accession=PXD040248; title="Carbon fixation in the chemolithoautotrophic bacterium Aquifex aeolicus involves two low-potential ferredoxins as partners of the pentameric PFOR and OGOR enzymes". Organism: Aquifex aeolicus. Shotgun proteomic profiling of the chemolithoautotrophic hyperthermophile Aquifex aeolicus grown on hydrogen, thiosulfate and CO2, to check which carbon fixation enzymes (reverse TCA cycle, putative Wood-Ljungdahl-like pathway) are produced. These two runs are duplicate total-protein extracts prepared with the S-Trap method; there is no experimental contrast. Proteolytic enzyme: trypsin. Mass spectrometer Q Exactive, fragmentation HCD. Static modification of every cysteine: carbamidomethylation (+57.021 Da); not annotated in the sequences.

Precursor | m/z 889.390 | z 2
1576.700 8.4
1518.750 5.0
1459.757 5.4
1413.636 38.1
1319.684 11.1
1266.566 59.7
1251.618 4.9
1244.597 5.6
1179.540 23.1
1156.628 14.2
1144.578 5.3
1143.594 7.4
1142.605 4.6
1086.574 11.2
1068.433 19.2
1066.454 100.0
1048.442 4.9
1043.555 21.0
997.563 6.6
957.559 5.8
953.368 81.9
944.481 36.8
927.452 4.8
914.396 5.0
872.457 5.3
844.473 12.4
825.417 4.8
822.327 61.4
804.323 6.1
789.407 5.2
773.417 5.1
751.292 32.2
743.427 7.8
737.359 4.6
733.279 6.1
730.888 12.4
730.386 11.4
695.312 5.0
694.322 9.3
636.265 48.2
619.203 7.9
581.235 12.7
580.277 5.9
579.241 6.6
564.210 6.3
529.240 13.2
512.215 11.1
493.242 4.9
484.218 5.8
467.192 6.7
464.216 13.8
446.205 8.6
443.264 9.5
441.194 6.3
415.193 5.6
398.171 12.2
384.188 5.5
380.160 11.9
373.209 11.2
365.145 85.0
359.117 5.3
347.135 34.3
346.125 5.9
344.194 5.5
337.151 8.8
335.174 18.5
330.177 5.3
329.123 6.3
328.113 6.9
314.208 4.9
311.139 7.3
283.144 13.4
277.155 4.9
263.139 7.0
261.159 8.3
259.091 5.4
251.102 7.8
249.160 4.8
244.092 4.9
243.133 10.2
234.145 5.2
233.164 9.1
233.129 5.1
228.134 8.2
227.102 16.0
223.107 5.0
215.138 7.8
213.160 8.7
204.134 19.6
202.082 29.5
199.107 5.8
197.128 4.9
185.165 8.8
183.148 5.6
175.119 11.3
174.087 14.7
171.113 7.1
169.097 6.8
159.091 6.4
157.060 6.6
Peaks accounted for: {"204.134": "y2 +GK", "335.174": "y3 +M", "464.216": "y4 +E", "579.241": "y5 +D", "636.265": "y6 +G", "751.292": "y7 +D", "822.327": "y8 +A", "953.368": "y9 +M", "1066.454": "y10 +L", "1179.540": "y11 +I", "1266.566": "y12 +S", "1413.636": "y13 +F", "1576.700": "y14 +Y", "202.082": "b2 +NS", "365.145": "b3 +Y", "512.215": "b4 +F", "825.417": "b7 +SIL", "446.205": "y4-18", "733.279": "y7-18", "804.323": "y8-18", "1048.442": "y10-18", "347.135": "b3-18", "581.235": "b5-18", "694.322": "b6-18", "174.087": "a2", "337.151": "a3", "484.218": "a4", "223.107": "internal SY-28", "244.092": "internal ADG", "251.102": "internal SY", "283.144": "internal YF-28", "311.139": "internal YF", "314.208": "internal SIL", "359.117": "internal ADGD", "380.160": "internal SYF-18", "398.171": "internal SYF"}
Leading candidate: NSYFSILMADGDEMGK
Confidence: high
Mods: none; Chemical formula: C76H116N18O27S2; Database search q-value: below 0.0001; Protein: GGDEF domain-containing protein (aq_387, O66708); Measured neutral mass: 1776.765 Da
Likely also present: ESELYLVGNLEENLR [z=2] - y1 175.119, b3 346.125, y6 773.417, y8 944.481, y10 1156.628